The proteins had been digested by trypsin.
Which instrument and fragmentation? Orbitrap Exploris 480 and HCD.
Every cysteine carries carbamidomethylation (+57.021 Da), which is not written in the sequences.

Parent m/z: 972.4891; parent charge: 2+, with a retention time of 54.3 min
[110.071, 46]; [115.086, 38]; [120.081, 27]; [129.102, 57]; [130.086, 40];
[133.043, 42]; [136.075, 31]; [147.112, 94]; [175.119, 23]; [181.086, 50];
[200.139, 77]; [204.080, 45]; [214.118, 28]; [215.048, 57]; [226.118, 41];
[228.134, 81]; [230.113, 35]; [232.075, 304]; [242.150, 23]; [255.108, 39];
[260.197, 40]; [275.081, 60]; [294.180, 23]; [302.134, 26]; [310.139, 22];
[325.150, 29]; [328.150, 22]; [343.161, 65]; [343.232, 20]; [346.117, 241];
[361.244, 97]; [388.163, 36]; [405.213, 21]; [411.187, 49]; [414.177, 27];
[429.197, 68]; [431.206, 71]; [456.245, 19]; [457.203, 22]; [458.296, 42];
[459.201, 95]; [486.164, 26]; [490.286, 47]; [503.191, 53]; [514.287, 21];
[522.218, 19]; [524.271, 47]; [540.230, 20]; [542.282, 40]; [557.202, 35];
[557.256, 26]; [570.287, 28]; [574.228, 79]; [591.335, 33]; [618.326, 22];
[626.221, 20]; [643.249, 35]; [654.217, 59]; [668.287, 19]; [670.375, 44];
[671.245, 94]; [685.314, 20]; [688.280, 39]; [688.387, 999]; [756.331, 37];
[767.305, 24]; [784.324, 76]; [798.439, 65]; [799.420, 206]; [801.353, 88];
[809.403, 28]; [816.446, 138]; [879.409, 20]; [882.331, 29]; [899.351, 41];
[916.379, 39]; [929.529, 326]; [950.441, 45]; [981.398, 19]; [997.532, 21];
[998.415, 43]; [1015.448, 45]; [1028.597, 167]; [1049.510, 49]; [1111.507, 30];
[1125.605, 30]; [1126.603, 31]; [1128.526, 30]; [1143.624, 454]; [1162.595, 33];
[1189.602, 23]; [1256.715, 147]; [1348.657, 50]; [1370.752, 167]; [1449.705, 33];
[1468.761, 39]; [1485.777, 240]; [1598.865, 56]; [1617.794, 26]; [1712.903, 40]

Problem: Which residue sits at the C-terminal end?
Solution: K, lysine.

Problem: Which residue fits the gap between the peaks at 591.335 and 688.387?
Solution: Difference 97.052, in line with proline (P) (residue mass 97.053).

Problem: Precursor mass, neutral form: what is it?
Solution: The value is 1942.964 Da, the product of (m/z − 1.00728) and 2.

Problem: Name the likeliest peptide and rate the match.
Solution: ACNLDNLDVLQPTETIK
Probability: 99%

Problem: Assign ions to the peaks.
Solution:
- 688.387: y6
- 1143.624: y10
- 929.529: y8
- 232.075: b2
- 346.117: b3
- 1485.777: y13
- 799.420: y7-NH3
- 1028.597: y9
- 1370.752: y12
- 1256.715: y11
- 816.446: y7
- 361.244: y3
- 459.201: b4
- 671.245: b6-NH3
- 147.112: y1
- 801.353: b7
- 228.134: NL internal
- 574.228: b5
- 200.139: NL-CO internal
- 784.324: b7-NH3
- 431.206: a4
- 429.197: PTET internal
- 343.161: NLD internal
- 798.439: y7-H2O
- 275.081: CN internal
- 129.102: y1-H2O
- 1598.865: y14
- 503.191: CNLD internal
- 490.286: y4
- 204.080: a2
- 1015.448: b9
- 670.375: y6-H2O
- 998.415: b9-NH3
- 133.043: imm(C(cam))
- 226.118: QP internal
- 899.351: b8-NH3
- 130.086: y1-NH3
- 1712.903: y15
- 260.197: y2
- 542.282: PTETI internal
- 1468.761: y13-NH3
- 916.379: b8
- 388.163: CNL internal
- 557.202: b5-NH3
- 591.335: y5
- 1126.603: y10-NH3
- 1111.507: b10-NH3
- 1128.526: b10
- 1125.605: y10-H2O
- 242.150: LQ internal
- 310.139: PTE-H2O internal
- 328.150: PTE internal
- 457.203: NLDN internal
- 343.232: y3-H2O
- 456.245: LDNL internal